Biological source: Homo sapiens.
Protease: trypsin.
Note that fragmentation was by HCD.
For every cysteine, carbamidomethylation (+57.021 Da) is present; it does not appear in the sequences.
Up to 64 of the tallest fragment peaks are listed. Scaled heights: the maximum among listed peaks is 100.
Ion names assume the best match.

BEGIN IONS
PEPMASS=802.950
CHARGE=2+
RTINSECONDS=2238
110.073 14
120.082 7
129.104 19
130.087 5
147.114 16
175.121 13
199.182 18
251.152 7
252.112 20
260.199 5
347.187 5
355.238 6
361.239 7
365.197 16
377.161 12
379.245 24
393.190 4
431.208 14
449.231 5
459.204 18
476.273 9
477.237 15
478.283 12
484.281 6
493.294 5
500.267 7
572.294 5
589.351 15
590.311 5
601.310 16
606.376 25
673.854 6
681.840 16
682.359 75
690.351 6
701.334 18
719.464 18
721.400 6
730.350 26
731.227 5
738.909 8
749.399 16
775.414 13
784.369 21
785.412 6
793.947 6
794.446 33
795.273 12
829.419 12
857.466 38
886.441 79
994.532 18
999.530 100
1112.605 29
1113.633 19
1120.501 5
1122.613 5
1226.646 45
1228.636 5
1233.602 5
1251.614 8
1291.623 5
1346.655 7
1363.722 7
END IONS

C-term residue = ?
Arginine, i.e. R.

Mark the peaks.
y11 = 999.53; y10 = 886.44; y14++ = 682.36; y13 = 1226.65; precursor-NH3++ = 794.45; y12 = 1112.61; y8 = 730.35; b5 = 606.38; b3 = 379.25; internal HN = 252.11; b6 = 719.46; internal LHN = 365.20; y7 = 601.31; b5-NH3 = 589.35; immonium H = 110.07; y1 = 175.12; y9 = 829.42; internal LHNI = 478.28; b4-NH3 = 476.27; y15++ = 738.91; b3-H2O = 361.24; y6 = 500.27; y14 = 1363.72; internal LH = 251.15; precursor-H2O++ = 793.95; y14-NH3++ = 673.85; b4 = 493.29

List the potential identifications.
  KLHNILGVETGGPGGR - very high

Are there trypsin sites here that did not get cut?
Yes, 1; the enzyme did not cut after K1.

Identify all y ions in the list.
y1, y6, y7, y8, y9, y10, y11, y12, y13, y14 and y15.

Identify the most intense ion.
The ion y11 accounts for m/z 999.530: the last 11 residues (LGVETGGPGGR), charge 1+.

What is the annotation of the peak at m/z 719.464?
The signal at m/z 719.464 is annotated b6: the first 6 residues (KLHNIL), charge 1+.